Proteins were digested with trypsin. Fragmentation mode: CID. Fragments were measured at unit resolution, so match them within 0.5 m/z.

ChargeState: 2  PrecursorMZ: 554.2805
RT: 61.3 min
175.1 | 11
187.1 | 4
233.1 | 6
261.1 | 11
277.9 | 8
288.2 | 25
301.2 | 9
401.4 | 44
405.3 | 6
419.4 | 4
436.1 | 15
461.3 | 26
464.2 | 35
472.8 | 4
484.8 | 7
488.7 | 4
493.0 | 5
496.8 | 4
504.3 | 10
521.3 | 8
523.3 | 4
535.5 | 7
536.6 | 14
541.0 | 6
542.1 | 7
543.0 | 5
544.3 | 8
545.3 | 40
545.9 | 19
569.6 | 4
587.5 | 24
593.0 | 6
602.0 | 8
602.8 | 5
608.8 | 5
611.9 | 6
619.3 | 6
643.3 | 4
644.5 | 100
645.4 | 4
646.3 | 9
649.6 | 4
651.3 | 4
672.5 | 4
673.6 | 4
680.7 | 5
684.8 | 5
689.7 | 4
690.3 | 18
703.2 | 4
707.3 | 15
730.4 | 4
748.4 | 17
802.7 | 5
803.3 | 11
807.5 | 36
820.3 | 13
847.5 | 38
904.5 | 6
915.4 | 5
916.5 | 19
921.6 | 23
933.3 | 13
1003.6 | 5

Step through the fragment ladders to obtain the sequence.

From precursor m/z 554.2805 and charge 2+, the neutral mass comes to 1106.546 Da.

Take water plus a proton (19.018) as the start and read the y series from the C-terminus:
y1 175.1: +156.1 = R
y2 288.2: +113.1 = L/I
y3 401.4: +113.2 = L/I
y4 587.5: +186.1 = W
y5 644.5: +57.0 = G
y6 807.5: +163.0 = Y
y7 921.6: +114.1 = N
Delta mass, final y ion to intact peptide (MH+): 186.0 = a gap that could be W, or A + D, or E + G, or S + V

Take a proton (1.007) as the start and read the b series from the N-terminus:
b? 187.1: +186.1 = a gap that could be W, or A + D, or E + G, or S + V
b? 301.2: +114.1 = N
b? 464.2: +163.0 = Y
b? 521.3: +57.1 = G
b? 707.3: +186.0 = W
b? 820.3: +113.0 = L/I
Subtracting water and the last b ion from MH+: 269.2 = a gap that could be L/I + R

So far the sequence reads <186.1>NYGWLLR, with masses in place of the unread parts. I and L are not distinguished.

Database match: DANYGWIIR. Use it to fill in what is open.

DA accounts for the 186.1 gap (calc. 186.064).
Peptide mass: 1106.551 Da (calculated).

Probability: 99%
Marked peaks:
* 644.5 = y5
* 401.4 = y3
* 545.3 = precursor-H2O(2+)
* 807.5 = y6
* 464.2 = b4
* 461.3 = y7(2+)
* 288.2 = y2
* 587.5 = y4
* 921.6 = y7
* 916.5 = b8-NH3
* 690.3 = b6-NH3
* 707.3 = b6
* 820.3 = b7
* 175.1 = y1
* 803.3 = b7-NH3
* 504.3 = b5-NH3
* 301.2 = b3
* 521.3 = b5
* 904.5 = y7-NH3
* 187.1 = b2
* 496.8 = y8(2+)
* 645.4 = y5 iso1